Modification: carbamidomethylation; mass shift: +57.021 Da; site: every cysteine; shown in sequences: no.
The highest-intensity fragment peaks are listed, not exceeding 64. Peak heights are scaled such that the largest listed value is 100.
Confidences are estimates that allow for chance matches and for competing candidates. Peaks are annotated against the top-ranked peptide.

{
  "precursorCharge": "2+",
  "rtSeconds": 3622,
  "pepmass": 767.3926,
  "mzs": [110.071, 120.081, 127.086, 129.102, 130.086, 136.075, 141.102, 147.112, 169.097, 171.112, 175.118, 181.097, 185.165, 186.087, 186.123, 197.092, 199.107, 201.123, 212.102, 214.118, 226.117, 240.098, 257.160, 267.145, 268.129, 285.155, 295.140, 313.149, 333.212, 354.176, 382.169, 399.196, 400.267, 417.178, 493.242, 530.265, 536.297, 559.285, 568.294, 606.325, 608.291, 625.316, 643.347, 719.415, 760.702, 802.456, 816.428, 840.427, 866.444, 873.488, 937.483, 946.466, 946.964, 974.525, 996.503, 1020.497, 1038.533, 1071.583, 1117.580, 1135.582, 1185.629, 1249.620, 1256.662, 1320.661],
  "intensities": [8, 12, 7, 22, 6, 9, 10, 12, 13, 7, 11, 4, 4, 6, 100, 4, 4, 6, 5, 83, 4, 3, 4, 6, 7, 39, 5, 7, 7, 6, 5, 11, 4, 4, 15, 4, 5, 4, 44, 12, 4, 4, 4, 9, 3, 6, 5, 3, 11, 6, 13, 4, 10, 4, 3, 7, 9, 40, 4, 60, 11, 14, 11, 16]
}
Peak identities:
- y1 +K, 147.11
- y3 +SV, 333.21
- y4 +C, 493.24
- y5 +L, 606.33
- y6 +I, 719.42
- y7 +M[Oxidation], 866.44
- y8 +A, 937.48
- y9 +T, 1038.53
- y10 +P, 1135.58
- y10^2, 568.29
- y11 +N, 1249.62
- y11^2, 625.32
- y12 +A, 1320.66
- b2 +NV, 214.12
- b3 +A, 285.16
- b4 +N, 399.20
- y1-H2O, 129.10
- y1-NH3, 130.09
- y8-CH4SO, 873.49
- y9-CH4SO, 974.53
- y10-CH4SO, 1071.58
- y10-H2O, 1117.58
- y10-CH4SO^2, 536.30
- y10-H2O^2, 559.29
- y11-CH4SO, 1185.63
- y12-CH4SO, 1256.66
- b2-NH3, 197.09
- b3-H2O, 267.15
- b3-NH3, 268.13
- b4-NH3, 382.17
- a2, 186.12
- a3, 257.16
- internal VA, 171.11
- internal PT-H2O, 181.10
- internal AN, 186.09
- internal PT, 199.11
- internal NP, 212.10
- internal NPT-H2O, 295.14
- internal NPT, 313.15
- internal PTAM[Oxidation], 417.18
- internal PTAM[Oxidation]I, 530.27
- internal PTAM[Oxidation]IL, 643.35
Top candidate: NVANPTAM[Oxidation]ILCSVK - 99%
Error: +1.0 ppm; Share of listed intensity explained: 82%; Cleavages seen: 11 of 13; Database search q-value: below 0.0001; Protein match: Isocitrate dehydrogenase [NAD] subunit, mitochondrial (A0A7M7QYD1); Protein's organism: Nasonia vitripennis; Observed mass: 1532.771 Da; Residues the ladder does not order: N1-V2, S12-V13

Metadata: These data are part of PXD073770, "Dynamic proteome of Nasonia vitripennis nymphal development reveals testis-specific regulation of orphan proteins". Sample source (organism): Nasonia vitripennis. The protease used was trypsin. Recorded on Q Exactive HF.